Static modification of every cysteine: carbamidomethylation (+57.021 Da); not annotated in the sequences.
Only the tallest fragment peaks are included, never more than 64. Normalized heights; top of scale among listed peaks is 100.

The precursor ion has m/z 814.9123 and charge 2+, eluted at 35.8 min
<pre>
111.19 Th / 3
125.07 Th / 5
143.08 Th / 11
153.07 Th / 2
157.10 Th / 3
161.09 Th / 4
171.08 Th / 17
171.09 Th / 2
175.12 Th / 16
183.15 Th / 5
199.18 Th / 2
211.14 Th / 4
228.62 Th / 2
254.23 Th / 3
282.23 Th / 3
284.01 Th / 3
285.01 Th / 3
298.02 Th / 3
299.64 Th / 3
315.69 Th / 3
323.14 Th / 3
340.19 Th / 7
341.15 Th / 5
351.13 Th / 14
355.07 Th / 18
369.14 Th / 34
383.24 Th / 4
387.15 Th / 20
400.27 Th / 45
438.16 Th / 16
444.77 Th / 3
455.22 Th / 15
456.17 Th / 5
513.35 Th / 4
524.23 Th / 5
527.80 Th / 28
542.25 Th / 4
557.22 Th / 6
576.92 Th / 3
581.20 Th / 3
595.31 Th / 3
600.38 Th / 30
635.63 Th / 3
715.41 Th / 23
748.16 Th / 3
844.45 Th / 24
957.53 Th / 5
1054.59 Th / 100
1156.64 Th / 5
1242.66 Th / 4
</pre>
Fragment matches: 1054.59 y9, 400.27 y3, 369.14 b4-H2O, 600.38 y5, 527.80 y9++, 844.45 y7, 715.41 y6, 387.15 b4, 171.08 a2, 175.12 y1, 455.22 internal PLED, 340.19 internal PLE, 557.22 b6-H2O, 957.53 y8, 456.17 b5-H2O, 183.15 internal PL-CO, 1242.66 y11, 513.35 y4, 542.25 internal PLEDS, 383.24 y3-NH3, 211.14 internal PL
Match: (pyro)-QSSTSTPLEDSIPKR (prob. 99%)
Modified residues: cyclisation to pyroglutamate on the N-terminus
Chemical formula: C68H113N19O27
Theoretical neutral mass: 1627.8053 Da
Mass error: +2.9 ppm
Intensity explained: 75%
Protein match: Kinesin-like protein KIF6 (KIF6, Q6ZMV9)
Protein's organism: Homo sapiens
Neutral mass: 1627.810 Da
Stretches of unproven order: Q1-T4, S5-T6, P13-K14

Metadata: Sampled organism(s): Homo sapiens. Protease: trypsin. The spectra were recorded with HCD fragmentation.